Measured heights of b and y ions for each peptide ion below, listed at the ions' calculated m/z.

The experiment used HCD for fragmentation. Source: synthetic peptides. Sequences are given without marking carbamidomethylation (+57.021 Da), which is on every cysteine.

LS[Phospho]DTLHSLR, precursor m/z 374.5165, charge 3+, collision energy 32
175.119  28 <y1>, 256.651  45 <y4^2+>, 288.203  8 <y2>, 313.193  10 <y5^2+>
363.716  8 <y6^2+>, 375.235  88 <y3>, 421.230  3 <y7^2+>, 512.294  100 <y4>
625.378  26 <y5>, 726.426  6 <y6>

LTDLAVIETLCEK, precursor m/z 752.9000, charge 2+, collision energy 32
147.113  3 <y1>, 215.139  20 <b2>, 330.166  80 <b3>, 436.186  45 <y3>
443.250  14 <b4>, 514.287  26 <b5>, 549.270  21 <y4>, 613.356  13 <b6>
650.318  37 <y5>, 779.360  48 <y6>, 892.444  100 <y7>, 991.513  80 <y8>
1062.550  64 <y9>, 1175.634  11 <y10>, 1290.661  24 <y11>, 1391.709  5 <y12>

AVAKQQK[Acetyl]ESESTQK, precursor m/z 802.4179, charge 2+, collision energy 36
147.113  34 <y1>, 171.113  100 <b2>, 242.150  20 <b3>, 275.171  29 <y2>
370.245  6 <b4>, 376.219  29 <y3>, 463.251  70 <y4>, 498.303  43 <b5>
592.294  19 <y5>, 626.362  22 <b6>, 679.326  57 <y6>, 681.847  36 <y11^2+>
717.365  40 <y12^2+>, 796.468  14 <b7>, 808.368  44 <y7>, 925.510  15 <b8>
978.474  57 <y8>, 1106.532  43 <y9>, 1141.585  7 <b10>, 1228.617  5 <b11>
1234.591  44 <y10>, 1362.686  19 <y11>, 1433.723  15 <y12>